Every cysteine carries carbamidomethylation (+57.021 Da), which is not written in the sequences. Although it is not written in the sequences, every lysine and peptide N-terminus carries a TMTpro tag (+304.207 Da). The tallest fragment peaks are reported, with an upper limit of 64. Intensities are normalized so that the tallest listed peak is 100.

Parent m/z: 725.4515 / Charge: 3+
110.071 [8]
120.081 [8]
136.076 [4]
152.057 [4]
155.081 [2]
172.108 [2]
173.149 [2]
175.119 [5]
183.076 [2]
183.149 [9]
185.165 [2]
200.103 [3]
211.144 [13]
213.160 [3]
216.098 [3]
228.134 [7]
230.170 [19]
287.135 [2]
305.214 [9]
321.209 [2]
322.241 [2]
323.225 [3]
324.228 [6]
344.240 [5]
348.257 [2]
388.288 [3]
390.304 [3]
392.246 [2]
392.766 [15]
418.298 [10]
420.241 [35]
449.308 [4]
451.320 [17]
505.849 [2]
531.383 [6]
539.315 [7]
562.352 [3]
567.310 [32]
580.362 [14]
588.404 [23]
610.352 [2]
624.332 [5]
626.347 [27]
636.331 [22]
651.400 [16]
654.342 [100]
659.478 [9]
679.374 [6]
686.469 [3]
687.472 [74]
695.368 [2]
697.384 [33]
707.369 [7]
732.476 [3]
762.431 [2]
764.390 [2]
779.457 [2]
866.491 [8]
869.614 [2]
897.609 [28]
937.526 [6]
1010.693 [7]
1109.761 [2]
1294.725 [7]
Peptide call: LLGVPIIVQASQAEK
Reliability: very strong, 99%
Modified residues: only the fixed ones | Chemical formula: C87[13C]14H174N20[15N]4O27 | Error: -0.2 ppm | Matched intensity: 37% | Bonds covered: 13 of 14 | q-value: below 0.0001 | Precursor neutral mass: 2173.333 Da | Stretches of unproven order: P5-I6
Annotation: internal QAS (287.135), cleaved tag (305.214), internal PII (324.228), a1 (390.304), b1 (418.298), y1 (451.320), b2 (531.383), y2-H2O (562.352), y2 (580.362), b3 (588.404), y3 (651.400), a4 (659.478), b4 (687.472), y4-NH3 (762.431), y4 (779.457), y5 (866.491), a6 (869.614), b6 (897.609), y6 (937.526), b7 (1010.693), b8 (1109.761)

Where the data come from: The sample was obtained from Homo sapiens. Enzyme used for proteolysis: trypsin. The peptide ions were fragmented by HCD; the mass spectrometer was Orbitrap Exploris 480.